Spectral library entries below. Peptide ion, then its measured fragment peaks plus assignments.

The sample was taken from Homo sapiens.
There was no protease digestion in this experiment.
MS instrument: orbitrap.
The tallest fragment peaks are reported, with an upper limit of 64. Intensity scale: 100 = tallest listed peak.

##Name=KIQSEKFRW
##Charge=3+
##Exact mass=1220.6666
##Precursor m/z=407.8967
|Ion m/z|intensity %|annotation|
|-----|-----|-----|
|86.097|49|immonium L/I|
|101.072|4|immonium Q|
|101.108|3|a1|
|102.056|12|immonium E|
|110.072|10||
|118.087|5||
|120.081|18|immonium F|
|123.081|2||
|129.103|76||
|131.118|11||
|136.076|4||
|159.092|20|immonium W|
|188.071|11||
|197.165|15||
|199.071|2||
|205.098|3|y1|
|207.124|2||
|216.097|2|internal-QS|
|224.174|2|b2-H2O|
|225.123|5||
|225.161|5|b2-NH3|
|240.134|7||
|242.151|12|internal-IQ|
|287.151|2||
|310.171|5|y4-NH3 2+|
|318.685|5|y4 2+|
|322.187|8||
|353.220|8|b3-NH3|
|361.200|12|y2|
|388.705|3||
|389.198|10||
|422.241|5|b7-H2O 2+|
|426.723|5|y6 2+|
|440.252|4|b4-NH3|
|450.283|3||
|457.272|2||
|472.740|2||
|482.242|23|y7-NH3 2+|
|501.280|2||
|508.268|62|y3|
|511.781|2||
|529.774|8||
|569.292|2|b5-NH3|
|619.335|2|y4-NH3|
|636.362|30|y4|
|666.357|3||
|747.391|4|y5-H2O|
|765.410|9|y5|
|794.417|3||
|835.410|3|y6-NH3|
|852.438|59|y6|
|889.483|4||
|907.496|11||
|945.459|14||
|962.467|63||
|980.498|36|y7|
|1000.563|5|b8-NH3|
|1018.564|44||
|1075.566|6|y8-H2O|
|1093.581|67|y8|
|1103.557|4||
|1186.640|6||
|1204.651|100||
|1221.667|27||
Match probability: 99%

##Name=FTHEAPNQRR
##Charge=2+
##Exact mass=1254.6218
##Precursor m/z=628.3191
|Ion m/z|intensity %|annotation|
|-----|-----|-----|
|110.072|3|immonium H|
|175.119|4|y1|
|267.110|2||
|368.172|1|b3-H2O|
|386.182|1|b3|
|515.225|3|b4|
|586.262|1|b5|
|653.344|3|y5-NH3|
|670.375|2|y5|
|724.385|3|y6-NH3|
|741.412|6|y6|
|853.432|3|y7-NH3|
|870.464|1||
|990.490|6|y8-NH3|
|1007.512|6|y8|
|1081.517|1|b9|
|1091.531|1|y9-NH3|
|1099.533|2||
|1108.562|2|y9|
|1138.583|1||
|1156.593|2||
|1211.605|3||
|1220.601|1||
|1237.604|8||
|1255.630|100|prec|
Match probability: 99%

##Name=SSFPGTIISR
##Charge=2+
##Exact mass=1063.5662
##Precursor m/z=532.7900
|Ion m/z|intensity %|annotation|
|-----|-----|-----|
|74.097|2||
|86.097|3|immonium L/I|
|89.060|3||
|120.082|38|immonium F|
|133.086|3||
|147.076|1|a2|
|155.082|2|internal-PG|
|175.072|2|b2|
|175.120|1|y1|
|256.130|1|internal-PGT|
|304.132|4|b3-H2O|
|375.234|4|y3|
|488.319|3|y4|
|589.367|5|y5|
|646.388|18|y6|
|725.434|14|y7-H2O|
|743.443|100|y7|
|890.508|8|y8|
|1065.544|1||
Match probability: 99%

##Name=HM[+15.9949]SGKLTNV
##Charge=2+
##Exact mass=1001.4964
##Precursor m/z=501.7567
|Ion m/z|intensity %|annotation|
|-----|-----|-----|
|70.030|4||
|72.082|15|immonium V|
|74.061|8|immonium T|
|84.045|4||
|84.082|12|immonium K-NH3|
|86.097|26|immonium L/I|
|87.057|3|immonium N|
|102.056|3||
|110.072|92|immonium H|
|118.087|4|y1|
|129.103|17||
|145.098|4||
|173.093|7||
|186.124|7||
|187.109|4||
|189.087|8||
|193.108|13||
|198.077|4||
|204.078|8||
|216.099|10||
|217.082|10||
|218.151|4||
|221.104|20|b2-CH4SO|
|232.130|15|y2|
|270.145|3||
|275.125|12||
|285.102|19|b2|
|333.178|4|y3|
|354.195|4||
|372.196|4||
|386.242|3|internal-SGKL|
|393.698|3||
|411.216|6||
|411.711|10||
|420.226|13||
|420.713|8||
|429.199|14||
|443.219|4|b8 2+|
|446.182|5||
|484.234|6||
|492.753|6|prec-H2O 2+|
|493.252|10|prec-NH3 2+|
|557.250|8|b5|
|588.330|11||
|606.335|4|b6-CH4SO|
|652.323|8|b6-H2O|
|707.381|7|b7-CH4SO|
|718.419|16|y7|
|719.411|5||
|753.367|11|b7-H2O|
|771.373|14|b7|
|786.413|7||
|801.453|9|y8-CH4SO|
|804.403|8||
|850.387|10||
|865.448|9|y8|
|868.402|15|b8-NH3|
|886.419|22||
|893.478|13||
|903.437|44||
|920.494|14||
|938.508|100||
|957.487|17||
|1002.505|99|prec|
Match probability: 99%